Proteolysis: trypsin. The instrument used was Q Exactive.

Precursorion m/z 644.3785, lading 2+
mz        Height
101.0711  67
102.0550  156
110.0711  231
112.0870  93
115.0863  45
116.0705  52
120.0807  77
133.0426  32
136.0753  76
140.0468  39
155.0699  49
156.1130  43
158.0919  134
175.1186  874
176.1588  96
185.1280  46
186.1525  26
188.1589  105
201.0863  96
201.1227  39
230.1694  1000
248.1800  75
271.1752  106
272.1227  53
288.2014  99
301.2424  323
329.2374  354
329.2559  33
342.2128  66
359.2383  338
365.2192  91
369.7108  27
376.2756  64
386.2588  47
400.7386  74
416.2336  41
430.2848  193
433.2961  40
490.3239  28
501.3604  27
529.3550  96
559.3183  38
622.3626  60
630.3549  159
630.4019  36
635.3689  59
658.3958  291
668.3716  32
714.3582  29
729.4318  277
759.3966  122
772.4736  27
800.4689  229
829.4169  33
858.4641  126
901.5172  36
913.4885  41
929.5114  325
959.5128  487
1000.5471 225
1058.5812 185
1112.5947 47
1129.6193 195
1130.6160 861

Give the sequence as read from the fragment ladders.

The precursor, m/z 644.3785 with charge state 2+, has neutral mass 1286.742 Da.

y series, read from the C-terminus, beginning at water plus a proton (19.018):
y1 175.1186: +156.1008 = R
y2 288.2014: +113.0828 = L/I
y3 359.2383: +71.0369 = A
y5 559.3183: +200.0800 = a mass that would fit A + E
y6 630.3549: +71.0366 = A
y7 759.3966: +129.0417 = E
y8 858.4641: +99.0675 = V
y9 959.5128: +101.0487 = T
Difference between MH+ and the last y ion: 328.24 = V with the terminal +229.16

b ions in order from the N-terminus, measured from a proton (1.007):
b1 329.2374: +328.2301 = V with the terminal +229.16
b2 430.2848: +101.0474 = T
b3 529.3550: +99.0702 = V
b4 658.3958: +129.0408 = E
b5 729.4318: +71.0360 = A
b6 800.4689: +71.0371 = A
b7 929.5114: +129.0425 = E
b8 1000.5471: +71.0357 = A
The last b ion falls 269.19 short of MH+ minus water, which corresponds to a mass that would fit L/I + R

This spectrum was matched to [TMT6plex]-VTVEAAEAIR, which has a computed mass of 1286.740 Da. These steps cannot tell L from I.

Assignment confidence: 0.99
Annotated peaks: imm(E) at 102.0550, imm(R-NH3) at 112.0870, y1-NH3 at 158.0919, y1 at 175.1186, internal-AI at 185.1280, internal-EA at 201.0863, internal-TV at 201.1227, whole tag at 230.1694, y2-NH3 at 271.1752, internal-EAA at 272.1227, y2 at 288.2014, a1 at 301.2424, b1 at 329.2374, y3-NH3 at 342.2128, y3 at 359.2383, b2 at 430.2848, a3 at 501.3604, b3 at 529.3550, y5 at 559.3183, y6 at 630.3549, a4 at 630.4019, precursor-H2O^2 at 635.3689, b4 at 658.3958, b5 at 729.4318, y7 at 759.3966, a6 at 772.4736, b6 at 800.4689, y8 at 858.4641, a7 at 901.5172, b7 at 929.5114, y9 at 959.5128, b8 at 1000.5471